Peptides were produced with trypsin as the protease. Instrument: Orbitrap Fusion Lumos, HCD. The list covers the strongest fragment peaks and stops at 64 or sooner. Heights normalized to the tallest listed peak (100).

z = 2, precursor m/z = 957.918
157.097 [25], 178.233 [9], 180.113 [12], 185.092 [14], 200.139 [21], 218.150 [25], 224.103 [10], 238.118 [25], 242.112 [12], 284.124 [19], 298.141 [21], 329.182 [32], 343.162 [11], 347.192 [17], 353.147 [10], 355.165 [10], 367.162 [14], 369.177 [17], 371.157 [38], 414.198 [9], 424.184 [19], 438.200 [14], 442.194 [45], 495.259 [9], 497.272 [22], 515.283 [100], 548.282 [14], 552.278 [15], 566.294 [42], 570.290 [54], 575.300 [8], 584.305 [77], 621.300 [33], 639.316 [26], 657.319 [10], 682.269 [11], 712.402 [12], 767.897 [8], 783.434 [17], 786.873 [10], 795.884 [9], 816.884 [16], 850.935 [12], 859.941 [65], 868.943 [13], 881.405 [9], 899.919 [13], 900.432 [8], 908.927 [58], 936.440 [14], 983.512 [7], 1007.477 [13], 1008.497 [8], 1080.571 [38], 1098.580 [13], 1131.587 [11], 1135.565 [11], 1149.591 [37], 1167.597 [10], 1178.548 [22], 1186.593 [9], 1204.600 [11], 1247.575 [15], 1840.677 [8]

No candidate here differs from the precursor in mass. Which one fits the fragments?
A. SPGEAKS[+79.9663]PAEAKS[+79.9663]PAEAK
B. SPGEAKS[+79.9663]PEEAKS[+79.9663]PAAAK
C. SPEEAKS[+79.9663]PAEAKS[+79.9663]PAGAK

Answer: A (SPGEAKS[+79.9663]PAEAKS[+79.9663]PAEAK). The b and y ion matches total 11 for A, 7 for B and 2 for C.

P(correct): 0.99
Fragment annotation: a2 (157.097), b2 (185.092), y2-H2O (200.139), y2 (218.150), b3-H2O (224.103), b3 (242.112), internal PGE (284.124), internal PAE (298.141), y3-H2O (329.182), a4 (343.162), y3 (347.192), b4-H2O (353.147), internal PAEA (369.177), b4 (371.157), a5 (414.198), b5-H2O (424.184), b5 (442.194), y5-H2O (497.272), y5 (515.283), b6-H2O (552.278), b6 (570.290), y6-H3PO4 (584.305), b7-H3PO4 (639.316), y6 (682.269), y7-H3PO4 (712.402), y8-H3PO4 (783.434), y16-H3PO4^2 (816.884), y8 (881.405), precursor-H3PO4^2 (908.927), b10-H3PO4 (936.440), y10-H3PO4 (983.512), b11-H3PO4 (1007.477), y11-H3PO4 (1080.571), b12-H3PO4 (1135.565), y11 (1178.548), y12-H3PO4 (1247.575)